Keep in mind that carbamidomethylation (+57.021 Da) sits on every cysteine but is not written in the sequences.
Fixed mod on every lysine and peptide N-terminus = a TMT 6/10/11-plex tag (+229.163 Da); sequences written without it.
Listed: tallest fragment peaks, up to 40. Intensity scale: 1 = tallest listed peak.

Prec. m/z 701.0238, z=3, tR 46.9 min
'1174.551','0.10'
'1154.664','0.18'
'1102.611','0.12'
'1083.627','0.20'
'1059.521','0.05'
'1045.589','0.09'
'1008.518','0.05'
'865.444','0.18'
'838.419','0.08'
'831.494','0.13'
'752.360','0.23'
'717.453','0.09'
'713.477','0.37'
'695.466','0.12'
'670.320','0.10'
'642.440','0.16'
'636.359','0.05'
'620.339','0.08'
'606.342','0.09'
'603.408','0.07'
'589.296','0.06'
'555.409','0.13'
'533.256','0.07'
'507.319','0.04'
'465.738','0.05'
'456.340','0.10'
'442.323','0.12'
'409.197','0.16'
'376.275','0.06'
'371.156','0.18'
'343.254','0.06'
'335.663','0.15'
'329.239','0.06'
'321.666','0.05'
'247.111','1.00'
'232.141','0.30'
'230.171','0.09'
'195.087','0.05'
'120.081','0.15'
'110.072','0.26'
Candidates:
1. GMDHFLYGLSDEMK, 99%
Monoisotopic mass: 2100.0426 Da | Precursor error: +3.3 ppm | Bond coverage: 9 of 13 | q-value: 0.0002 | Protein: Presequence protease, mitochondrial (Pitrm1, A0A0G2K6D5) | Residues: 971-984 | Taxon: Rattus norvegicus | Precursor neutral mass: 2100.050 Da | Stretches of unproven order: G1-D3, G8-L9, S10-D11
Fragment matches: 110.072 imm H, 409.197 b5++, 120.081 imm F, 335.663 b4++, 670.320 b4, 230.171 cleaved tag, 838.419 y5, 533.256 b3, 376.275 y1, 465.738 b6++, 1008.518 y7, 636.359 y3, 507.319 y2

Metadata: The sample material stems from Rattus norvegicus. Sample conditions: material: adenohypophysis; multiplexed conditions: negative control and GnRH (gonadorelin) treated. The proteins were cleaved with trypsin. The measurements used Q Exactive HF as the mass spectrometer and HCD for fragmentation.